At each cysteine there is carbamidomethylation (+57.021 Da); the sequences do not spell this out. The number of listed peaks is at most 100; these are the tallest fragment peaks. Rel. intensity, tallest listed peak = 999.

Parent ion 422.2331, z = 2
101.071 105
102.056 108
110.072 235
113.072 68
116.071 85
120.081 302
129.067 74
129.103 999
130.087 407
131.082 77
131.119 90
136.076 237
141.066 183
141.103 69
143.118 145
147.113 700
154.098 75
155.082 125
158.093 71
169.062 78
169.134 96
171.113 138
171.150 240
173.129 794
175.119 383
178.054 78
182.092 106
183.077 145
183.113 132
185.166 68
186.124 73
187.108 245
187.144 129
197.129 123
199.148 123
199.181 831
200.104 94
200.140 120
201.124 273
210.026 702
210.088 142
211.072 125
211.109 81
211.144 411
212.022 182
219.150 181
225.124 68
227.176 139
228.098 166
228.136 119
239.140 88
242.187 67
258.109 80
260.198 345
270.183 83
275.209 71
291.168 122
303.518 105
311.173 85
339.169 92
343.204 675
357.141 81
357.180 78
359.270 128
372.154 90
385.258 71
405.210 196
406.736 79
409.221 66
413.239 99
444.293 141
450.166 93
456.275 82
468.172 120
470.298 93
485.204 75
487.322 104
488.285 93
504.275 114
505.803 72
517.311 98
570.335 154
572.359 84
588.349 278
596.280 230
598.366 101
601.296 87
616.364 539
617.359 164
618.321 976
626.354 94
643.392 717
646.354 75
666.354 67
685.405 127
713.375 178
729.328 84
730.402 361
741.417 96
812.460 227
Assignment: (ac)-ANEQVLK (likely, 75%)
Measured neutral mass: 842.452 Da
Identified fragments: [(101.071, "Q immonium"), (102.056, "E immonium"), (129.103, "y1-H2O"), (130.087, "y1-NH3"), (147.113, "y1"), (200.104, "a2"), (210.088, "b2-H2O"), (211.072, "b2-NH3"), (228.098, "b2"), (242.187, "y2-H2O"), (260.198, "y2"), (357.141, "b3"), (359.270, "y3"), (468.172, "b4-NH3"), (470.298, "y4-NH3"), (485.204, "b4"), (487.322, "y4"), (598.366, "y5-H2O"), (616.364, "y5"), (713.375, "y6-NH3"), (730.402, "y6")]

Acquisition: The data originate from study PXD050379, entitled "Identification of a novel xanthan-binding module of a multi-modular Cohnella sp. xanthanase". The sample was obtained from Cohnella sp. Sample details: strain: 56 VKM B-36720; genome: JAZDQE000000000; material: culture supernatant (secretome); extract: in-gel tryptic digest. Protease: trypsin. For these measurements the instrument was Q Exactive HF and fragmentation was done by HCD.